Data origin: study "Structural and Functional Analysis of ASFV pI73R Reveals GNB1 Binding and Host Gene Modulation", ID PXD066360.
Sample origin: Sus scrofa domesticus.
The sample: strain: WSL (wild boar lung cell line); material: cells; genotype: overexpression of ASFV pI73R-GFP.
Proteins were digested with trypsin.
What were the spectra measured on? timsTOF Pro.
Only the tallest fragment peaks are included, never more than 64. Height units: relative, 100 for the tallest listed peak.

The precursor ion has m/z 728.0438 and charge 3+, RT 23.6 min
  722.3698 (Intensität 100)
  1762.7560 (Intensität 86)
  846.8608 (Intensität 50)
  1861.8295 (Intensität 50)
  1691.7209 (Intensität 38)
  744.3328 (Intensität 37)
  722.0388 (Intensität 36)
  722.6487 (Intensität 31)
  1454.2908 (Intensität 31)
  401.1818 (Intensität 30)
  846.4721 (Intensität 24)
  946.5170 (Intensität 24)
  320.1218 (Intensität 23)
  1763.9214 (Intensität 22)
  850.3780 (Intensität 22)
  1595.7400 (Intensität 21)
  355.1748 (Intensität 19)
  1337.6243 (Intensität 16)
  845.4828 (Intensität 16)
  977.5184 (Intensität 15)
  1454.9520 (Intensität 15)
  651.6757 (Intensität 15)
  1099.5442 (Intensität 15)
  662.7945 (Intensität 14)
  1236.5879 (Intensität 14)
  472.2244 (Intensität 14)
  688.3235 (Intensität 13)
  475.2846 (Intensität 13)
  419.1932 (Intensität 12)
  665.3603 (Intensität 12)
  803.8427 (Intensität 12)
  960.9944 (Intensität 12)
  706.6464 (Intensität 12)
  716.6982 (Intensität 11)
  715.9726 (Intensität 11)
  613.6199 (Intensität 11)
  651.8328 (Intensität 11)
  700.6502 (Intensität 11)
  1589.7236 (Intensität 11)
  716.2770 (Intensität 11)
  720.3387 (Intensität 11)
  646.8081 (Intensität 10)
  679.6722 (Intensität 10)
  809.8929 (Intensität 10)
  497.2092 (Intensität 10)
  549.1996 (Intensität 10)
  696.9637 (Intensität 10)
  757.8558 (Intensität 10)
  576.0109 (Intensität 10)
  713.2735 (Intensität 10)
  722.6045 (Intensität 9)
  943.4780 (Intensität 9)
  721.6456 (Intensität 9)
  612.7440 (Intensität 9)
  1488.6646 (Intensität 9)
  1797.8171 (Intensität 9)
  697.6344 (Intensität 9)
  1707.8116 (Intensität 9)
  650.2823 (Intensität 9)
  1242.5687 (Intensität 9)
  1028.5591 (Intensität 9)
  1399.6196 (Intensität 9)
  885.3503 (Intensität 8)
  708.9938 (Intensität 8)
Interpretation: TEELNREVAGHTEQLQISK
Estimated confidence: tentative
Precursor neutral mass: 2181.110 Da
Interpreted peaks:
- 475.2846: y4
- 722.0388: precursor-H2O+++
- 722.3698: precursor-NH3+++
- 845.4828: y7
- 946.5170: y8
- 1099.5442: b10
- 1236.5879: b11
- 1337.6243: b12
- 1707.8116: b15